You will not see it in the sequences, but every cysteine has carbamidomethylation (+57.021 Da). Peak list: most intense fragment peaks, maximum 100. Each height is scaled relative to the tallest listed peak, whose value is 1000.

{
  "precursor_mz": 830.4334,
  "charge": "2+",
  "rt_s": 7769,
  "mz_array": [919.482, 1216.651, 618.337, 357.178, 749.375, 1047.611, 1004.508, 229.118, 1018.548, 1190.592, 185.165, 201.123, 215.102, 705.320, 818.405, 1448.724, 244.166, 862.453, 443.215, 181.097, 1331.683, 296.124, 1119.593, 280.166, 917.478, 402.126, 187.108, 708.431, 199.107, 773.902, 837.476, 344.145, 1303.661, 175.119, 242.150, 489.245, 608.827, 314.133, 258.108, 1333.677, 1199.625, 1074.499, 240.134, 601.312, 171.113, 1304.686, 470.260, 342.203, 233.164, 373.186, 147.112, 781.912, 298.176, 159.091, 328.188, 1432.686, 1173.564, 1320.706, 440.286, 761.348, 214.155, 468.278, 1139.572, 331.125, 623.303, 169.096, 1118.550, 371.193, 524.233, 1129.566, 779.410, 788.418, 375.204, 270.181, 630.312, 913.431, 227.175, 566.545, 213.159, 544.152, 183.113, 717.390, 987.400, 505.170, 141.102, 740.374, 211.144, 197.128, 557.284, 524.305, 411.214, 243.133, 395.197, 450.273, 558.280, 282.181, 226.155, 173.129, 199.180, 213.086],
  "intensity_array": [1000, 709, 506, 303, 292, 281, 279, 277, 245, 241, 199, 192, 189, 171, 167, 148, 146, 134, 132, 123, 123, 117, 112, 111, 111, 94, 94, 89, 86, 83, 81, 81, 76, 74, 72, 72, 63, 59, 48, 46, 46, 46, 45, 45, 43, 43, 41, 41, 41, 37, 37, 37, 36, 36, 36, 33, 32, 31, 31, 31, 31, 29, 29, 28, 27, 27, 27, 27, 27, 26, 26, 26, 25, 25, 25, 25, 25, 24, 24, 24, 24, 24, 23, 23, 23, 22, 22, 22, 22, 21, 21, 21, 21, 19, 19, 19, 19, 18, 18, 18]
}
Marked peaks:
mz,ion
171.113,int(GL)
173.129,int(TV-CO)
175.119,y1
181.097,int(PT-H2O)
183.113,int(TV-H2O)
187.108,a2
199.107,int(PT)
201.123,int(TV)
213.086,int(DP)
215.102,b2
229.118,int(DI)
270.181,int(VGL)
280.166,int(PTV-H2O)
296.124,int(DPT-H2O)
298.176,int(PTV)
314.133,int(DPT)
328.188,b3
344.145,int(DID)
373.186,int(PFQ)
443.215,b4
468.278,int(PTVGL)
601.312,y5-NH3
608.827,y11²⁺
618.337,y5
623.303,b6-H2O
740.374,b7
749.375,y6
862.453,y7
919.482,y8
1018.548,y9
1119.593,y10
1199.625,y11-NH3
1216.651,y11
1331.683,y12
Putative peptide: VDIDPTVGLMPFQAR picked at isotope +1
Match probability: 90%
Alternatives: IVEQGDVETLFNAPK - 5%
More than one sequence is compatible with the scan.
Formula: C74H119N19O22S | Theoretical neutral mass: 1657.8498 Da | Bonds covered: 10 of 14 | Neutral mass: 1658.852 Da (M+1 peak)

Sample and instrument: Recorded for this sample: organism: Bdellovibrio bacteriovorus; material: cells; extract: whole cell extract; method: Q Exactive, HCD, 120 min gradient. Peptides were produced with trypsin as the protease. The spectra were recorded with HCD fragmentation.